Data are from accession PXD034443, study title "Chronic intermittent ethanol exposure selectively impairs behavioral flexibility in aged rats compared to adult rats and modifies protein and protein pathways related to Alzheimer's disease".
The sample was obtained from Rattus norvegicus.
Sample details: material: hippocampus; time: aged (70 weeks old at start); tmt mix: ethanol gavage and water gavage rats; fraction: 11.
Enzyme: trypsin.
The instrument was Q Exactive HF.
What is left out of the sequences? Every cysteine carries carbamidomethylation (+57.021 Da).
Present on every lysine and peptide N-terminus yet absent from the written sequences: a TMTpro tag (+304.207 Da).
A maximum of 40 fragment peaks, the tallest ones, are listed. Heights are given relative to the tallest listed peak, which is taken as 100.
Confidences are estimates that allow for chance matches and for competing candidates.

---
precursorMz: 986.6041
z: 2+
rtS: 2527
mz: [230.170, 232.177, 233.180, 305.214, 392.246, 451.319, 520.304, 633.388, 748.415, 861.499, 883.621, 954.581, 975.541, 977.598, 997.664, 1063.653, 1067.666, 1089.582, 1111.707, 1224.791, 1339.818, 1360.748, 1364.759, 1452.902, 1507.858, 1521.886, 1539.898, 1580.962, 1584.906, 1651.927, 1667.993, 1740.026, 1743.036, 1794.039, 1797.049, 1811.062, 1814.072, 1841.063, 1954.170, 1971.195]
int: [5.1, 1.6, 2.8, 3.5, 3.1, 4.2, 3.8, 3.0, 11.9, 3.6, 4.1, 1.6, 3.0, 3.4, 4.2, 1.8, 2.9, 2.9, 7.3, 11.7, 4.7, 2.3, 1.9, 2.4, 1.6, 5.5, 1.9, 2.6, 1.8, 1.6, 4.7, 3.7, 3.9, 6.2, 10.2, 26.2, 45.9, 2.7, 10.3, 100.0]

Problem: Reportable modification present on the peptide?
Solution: The answer is no.

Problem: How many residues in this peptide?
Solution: 9 residues.

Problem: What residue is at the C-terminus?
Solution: The residue is lysine (K).

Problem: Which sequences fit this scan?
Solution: SQLDINNKK
Match confidence: 0.99

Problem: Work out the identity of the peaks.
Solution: y1 451.32; y2 883.62; y3 997.66; y4 1111.71; y5 1224.79; y6 1339.82; y7 1452.90; y8 1580.96; b1 392.25; b2 520.30; b3 633.39; b4 748.42; b5 861.50; b6 975.54; b7 1089.58; b8 1521.89; precursor-18^2 977.60; intact tag 305.21

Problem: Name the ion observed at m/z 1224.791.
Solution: m/z 1224.791 corresponds to y5, i.e. the last 5 residues (INNKK), charge 1+.

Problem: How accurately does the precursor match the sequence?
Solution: theoretical_mz=986.6040; error=+0.1 ppm.

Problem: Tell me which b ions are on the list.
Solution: b1, b2, b3, b4, b5, b6, b7 and b8.